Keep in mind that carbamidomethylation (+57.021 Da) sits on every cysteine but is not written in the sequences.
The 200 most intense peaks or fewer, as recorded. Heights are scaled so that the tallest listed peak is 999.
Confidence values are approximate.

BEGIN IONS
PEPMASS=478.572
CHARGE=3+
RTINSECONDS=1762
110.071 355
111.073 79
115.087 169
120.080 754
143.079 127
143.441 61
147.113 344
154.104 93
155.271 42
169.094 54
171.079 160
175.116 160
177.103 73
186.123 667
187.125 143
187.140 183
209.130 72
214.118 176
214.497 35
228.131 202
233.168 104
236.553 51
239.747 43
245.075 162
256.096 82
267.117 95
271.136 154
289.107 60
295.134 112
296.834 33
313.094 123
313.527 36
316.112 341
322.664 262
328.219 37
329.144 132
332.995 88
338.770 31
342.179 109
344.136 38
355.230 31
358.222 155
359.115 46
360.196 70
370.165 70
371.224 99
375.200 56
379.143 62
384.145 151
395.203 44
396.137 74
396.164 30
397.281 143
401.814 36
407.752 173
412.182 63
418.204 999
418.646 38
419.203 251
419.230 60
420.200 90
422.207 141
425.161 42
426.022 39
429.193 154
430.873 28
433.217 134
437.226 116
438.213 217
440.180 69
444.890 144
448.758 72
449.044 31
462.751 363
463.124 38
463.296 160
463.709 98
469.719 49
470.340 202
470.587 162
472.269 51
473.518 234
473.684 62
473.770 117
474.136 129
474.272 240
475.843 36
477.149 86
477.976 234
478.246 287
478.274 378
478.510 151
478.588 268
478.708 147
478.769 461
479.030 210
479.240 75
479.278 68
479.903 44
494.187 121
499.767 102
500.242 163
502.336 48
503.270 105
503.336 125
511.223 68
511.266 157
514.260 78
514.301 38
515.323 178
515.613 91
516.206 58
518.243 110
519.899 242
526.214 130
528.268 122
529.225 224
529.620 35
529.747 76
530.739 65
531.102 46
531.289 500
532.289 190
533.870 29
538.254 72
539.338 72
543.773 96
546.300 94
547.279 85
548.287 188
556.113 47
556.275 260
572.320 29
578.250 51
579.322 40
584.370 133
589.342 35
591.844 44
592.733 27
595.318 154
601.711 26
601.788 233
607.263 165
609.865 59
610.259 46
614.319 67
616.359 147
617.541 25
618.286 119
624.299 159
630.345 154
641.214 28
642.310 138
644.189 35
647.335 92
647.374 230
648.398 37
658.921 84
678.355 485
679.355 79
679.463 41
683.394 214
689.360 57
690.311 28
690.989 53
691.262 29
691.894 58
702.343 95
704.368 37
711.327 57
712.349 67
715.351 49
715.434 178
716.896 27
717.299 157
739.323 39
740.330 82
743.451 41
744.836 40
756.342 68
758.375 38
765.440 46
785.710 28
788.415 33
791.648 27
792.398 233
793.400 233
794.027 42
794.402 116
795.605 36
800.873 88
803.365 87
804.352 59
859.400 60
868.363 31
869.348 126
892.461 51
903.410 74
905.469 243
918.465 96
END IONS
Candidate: NVDEAINFINER (confidence 99%)
Modifications: none; Calculated mass: 1432.6947 Da; Explained intensity: 27%; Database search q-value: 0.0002; From protein: Aldehyde dehydrogenase family 3 member A2 (ALDH3A2, P51648); Residues: 344-355; Organism: Homo sapiens; Order not shown by the fragments: N1-V2, E4-A5, N10-E11
Peak annotations: y3 = 418.20; imm(F) = 120.08; a2 = 186.12; y4 = 531.29; y5 = 678.36; internal DEA = 316.11; y3 13C = 419.20; y6 = 792.40; y6 13C = 793.40; y10-H2O^2 = 601.79; b5 = 529.23; y4 13C = 532.29; b2 = 214.12; y1 = 175.12; b6-H2O = 624.30; a2 13C = 187.13; b6 = 642.31; b3 = 329.14; y6 13C2 = 794.40; y5 13C = 679.36; y4-NH3 = 514.26; b8 = 903.41; b4-H2O = 440.18; b7 = 756.34; internal INF = 375.20; b7-NH3 = 739.32

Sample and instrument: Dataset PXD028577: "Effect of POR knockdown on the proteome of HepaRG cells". Biological source: Homo sapiens. Sample conditions: strain: HepaRG; material: differentiated HepaRG cells. The protease used was trypsin. These spectra were measured on 6550 iFunnel Q-TOF LC/MS.